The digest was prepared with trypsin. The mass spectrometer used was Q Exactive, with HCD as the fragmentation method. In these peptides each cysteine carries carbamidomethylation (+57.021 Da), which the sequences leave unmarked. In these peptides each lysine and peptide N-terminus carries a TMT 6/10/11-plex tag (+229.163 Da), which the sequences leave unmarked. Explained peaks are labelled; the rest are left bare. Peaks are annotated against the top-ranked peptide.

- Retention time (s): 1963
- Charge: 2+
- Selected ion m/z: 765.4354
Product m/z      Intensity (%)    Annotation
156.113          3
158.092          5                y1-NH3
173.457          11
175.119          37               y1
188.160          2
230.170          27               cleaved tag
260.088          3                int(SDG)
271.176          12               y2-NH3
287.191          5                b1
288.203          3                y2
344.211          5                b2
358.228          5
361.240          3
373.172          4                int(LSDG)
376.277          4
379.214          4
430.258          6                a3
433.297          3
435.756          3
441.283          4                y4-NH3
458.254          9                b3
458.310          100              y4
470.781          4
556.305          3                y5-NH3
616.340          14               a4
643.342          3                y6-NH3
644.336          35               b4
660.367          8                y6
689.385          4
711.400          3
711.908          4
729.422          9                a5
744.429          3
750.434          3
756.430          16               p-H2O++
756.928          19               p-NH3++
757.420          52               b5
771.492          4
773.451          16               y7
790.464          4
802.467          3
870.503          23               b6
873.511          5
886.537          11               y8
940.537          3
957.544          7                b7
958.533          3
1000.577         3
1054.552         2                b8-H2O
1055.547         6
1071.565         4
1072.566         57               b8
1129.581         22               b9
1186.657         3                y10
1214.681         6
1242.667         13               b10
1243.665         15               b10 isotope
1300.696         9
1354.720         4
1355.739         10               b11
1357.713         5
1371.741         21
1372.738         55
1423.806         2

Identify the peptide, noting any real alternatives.
GGNWILSDGLLR 99%